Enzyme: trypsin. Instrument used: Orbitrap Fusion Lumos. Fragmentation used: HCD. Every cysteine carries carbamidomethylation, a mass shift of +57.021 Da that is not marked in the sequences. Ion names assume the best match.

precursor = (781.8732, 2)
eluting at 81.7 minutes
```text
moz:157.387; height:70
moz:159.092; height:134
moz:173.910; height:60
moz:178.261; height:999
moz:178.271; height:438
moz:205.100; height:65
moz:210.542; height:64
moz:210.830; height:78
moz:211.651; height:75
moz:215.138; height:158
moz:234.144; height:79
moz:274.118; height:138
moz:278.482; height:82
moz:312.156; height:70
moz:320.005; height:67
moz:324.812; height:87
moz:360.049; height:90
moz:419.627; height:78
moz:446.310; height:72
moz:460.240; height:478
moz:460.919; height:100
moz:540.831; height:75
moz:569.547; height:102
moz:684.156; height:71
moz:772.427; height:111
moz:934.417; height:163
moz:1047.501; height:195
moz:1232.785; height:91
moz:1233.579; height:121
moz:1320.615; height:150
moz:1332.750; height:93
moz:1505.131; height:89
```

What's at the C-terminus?
K, that is, lysine.

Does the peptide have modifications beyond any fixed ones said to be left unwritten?
No, nothing to report.

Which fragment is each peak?
imm W 159.09
a2 215.14
y2 234.14
b3-H2O 312.16
y4 460.24
y8 934.42
y9 1047.50
y10 1233.58
y11 1320.62

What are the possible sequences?
1) ELSWLDDLMPESK: 0.99